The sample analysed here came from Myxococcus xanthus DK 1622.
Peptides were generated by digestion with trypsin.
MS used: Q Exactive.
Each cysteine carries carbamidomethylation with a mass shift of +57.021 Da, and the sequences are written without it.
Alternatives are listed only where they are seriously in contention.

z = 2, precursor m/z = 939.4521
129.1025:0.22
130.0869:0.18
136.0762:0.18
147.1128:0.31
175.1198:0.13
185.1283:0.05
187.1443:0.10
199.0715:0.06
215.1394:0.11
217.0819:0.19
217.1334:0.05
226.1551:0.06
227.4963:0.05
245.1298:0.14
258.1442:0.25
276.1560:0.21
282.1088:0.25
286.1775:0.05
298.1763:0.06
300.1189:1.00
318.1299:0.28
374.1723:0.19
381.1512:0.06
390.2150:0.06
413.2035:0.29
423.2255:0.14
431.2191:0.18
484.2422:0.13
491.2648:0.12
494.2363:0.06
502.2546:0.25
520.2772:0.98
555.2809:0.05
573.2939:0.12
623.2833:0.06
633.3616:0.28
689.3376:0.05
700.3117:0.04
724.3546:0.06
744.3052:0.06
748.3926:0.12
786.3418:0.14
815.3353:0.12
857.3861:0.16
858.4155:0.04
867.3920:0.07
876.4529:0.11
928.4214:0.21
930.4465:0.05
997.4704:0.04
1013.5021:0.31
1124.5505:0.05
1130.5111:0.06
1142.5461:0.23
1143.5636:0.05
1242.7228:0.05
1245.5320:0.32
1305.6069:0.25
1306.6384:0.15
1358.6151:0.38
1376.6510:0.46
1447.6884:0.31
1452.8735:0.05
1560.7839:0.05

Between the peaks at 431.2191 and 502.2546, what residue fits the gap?
Taking the difference yields 71.0355, in agreement with alanine (A), residue mass 71.0371.

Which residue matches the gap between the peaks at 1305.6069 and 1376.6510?
Delta = 71.0441; match: alanine (A) (residue mass 71.0371).

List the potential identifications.
DTTLAAYEHQDLPFEK (prob. 99%)

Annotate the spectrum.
[(300.1189, "b(3)-H2O"), (520.2772, "y(4)"), (1376.6510, "y(11)"), (1358.6151, "b(12)"), (1245.5320, "b(11)"), (1447.6884, "y(12)"), (147.1128, "y(1)"), (1013.5021, "y(8)"), (413.2035, "b(4)-H2O"), (633.3616, "y(5)"), (318.1299, "b(3)"), (258.1442, "y(2)-H2O"), (1305.6069, "y(10)"), (502.2546, "b(5)"), (1142.5461, "y(9)"), (129.1025, "y(1)-H2O"), (276.1560, "y(2)"), (217.0819, "b(2)"), (374.1723, "PFE internal"), (130.0869, "y(1)-NH3"), (136.0762, "Imm-Y"), (431.2191, "b(4)"), (857.3861, "b(15)-H2O++"), (423.2255, "y(3)"), (245.1298, "PF internal"), (484.2422, "b(5)-H2O"), (573.2939, "b(6)"), (748.3926, "y(6)"), (215.1394, "TL internal"), (876.4529, "y(7)"), (187.1443, "TL-CO internal"), (724.3546, "y(12)++"), (381.1512, "HQD internal"), (1130.5111, "b(10)"), (199.0715, "b(2)-H2O"), (494.2363, "HQDL internal"), (623.2833, "b(11)++"), (1560.7839, "y(13)"), (555.2809, "b(6)-H2O"), (286.1775, "TLA internal"), (185.1283, "LA internal"), (217.1334, "PF-CO internal"), (930.4465, "p-H2O++"), (1124.5505, "y(9)-H2O")]

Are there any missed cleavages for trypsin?
None present.

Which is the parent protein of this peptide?
Non-ribosomal peptide synthetase/polyketide synthase (MXAN_3779, Q1D5W2), residues 5669 to 5684.